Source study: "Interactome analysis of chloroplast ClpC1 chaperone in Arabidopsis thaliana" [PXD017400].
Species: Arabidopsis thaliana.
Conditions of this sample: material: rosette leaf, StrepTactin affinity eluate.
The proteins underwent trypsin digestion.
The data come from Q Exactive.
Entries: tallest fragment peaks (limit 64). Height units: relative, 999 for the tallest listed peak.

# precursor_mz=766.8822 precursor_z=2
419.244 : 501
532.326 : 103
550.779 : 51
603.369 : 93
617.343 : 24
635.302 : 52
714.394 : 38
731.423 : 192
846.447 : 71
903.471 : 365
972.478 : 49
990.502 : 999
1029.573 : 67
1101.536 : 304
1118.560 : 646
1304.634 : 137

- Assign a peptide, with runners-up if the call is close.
  DLWQSGDQALPFR [almost certain]

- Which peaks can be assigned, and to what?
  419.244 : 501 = y3
532.326 : 103 = y4
550.779 : 51 = y10-H2O++
603.369 : 93 = y5
617.343 : 24 = ?
635.302 : 52 = ?
714.394 : 38 = y6-NH3
731.423 : 192 = y6
846.447 : 71 = y7
903.471 : 365 = y8
972.478 : 49 = ?
990.502 : 999 = y9
1029.573 : 67 = ?
1101.536 : 304 = y10-NH3
1118.560 : 646 = y10
1304.634 : 137 = y11

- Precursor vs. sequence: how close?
  m/z (calc) = 766.8782; error = +5.2 ppm.

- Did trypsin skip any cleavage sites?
  Count: 0.

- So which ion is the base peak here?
  The signal at m/z 990.502 is annotated y9: the last 9 residues (SGDQALPFR), charge 1+.

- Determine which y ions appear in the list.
  y3, y4, y5, y6, y7, y8, y9, y10 and y11.